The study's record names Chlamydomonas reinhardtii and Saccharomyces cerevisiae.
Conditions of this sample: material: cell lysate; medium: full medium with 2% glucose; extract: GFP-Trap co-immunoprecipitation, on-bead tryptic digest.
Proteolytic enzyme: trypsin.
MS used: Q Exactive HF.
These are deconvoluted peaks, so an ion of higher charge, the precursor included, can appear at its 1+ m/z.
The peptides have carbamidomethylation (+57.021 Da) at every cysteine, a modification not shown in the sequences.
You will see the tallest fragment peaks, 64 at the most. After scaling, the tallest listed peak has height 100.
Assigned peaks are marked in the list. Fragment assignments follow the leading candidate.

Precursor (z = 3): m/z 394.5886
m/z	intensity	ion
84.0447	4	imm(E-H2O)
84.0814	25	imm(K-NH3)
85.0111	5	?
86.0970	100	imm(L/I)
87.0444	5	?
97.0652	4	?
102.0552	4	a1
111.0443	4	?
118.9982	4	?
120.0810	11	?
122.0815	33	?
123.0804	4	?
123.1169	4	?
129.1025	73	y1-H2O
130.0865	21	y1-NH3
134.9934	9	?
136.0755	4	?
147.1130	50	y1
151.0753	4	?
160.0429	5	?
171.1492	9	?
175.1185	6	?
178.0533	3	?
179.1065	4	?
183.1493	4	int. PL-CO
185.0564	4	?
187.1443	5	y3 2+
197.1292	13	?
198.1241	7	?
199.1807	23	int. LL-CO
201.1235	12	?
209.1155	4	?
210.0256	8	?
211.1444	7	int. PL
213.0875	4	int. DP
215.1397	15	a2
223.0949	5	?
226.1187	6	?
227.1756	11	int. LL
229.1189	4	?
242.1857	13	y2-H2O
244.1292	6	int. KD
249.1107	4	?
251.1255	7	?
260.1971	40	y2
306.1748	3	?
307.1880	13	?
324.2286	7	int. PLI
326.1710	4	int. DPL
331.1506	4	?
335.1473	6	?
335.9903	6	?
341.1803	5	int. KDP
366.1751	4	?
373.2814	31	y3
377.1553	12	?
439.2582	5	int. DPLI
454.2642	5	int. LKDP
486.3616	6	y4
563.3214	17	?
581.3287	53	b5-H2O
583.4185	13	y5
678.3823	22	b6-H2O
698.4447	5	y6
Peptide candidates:
* ELLKDPLILK: 0.99
Modifications: none
Chemical formula: C56H100N12O15
Intensity explained: 68%
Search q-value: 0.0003
Measured neutral mass: 1180.744 Da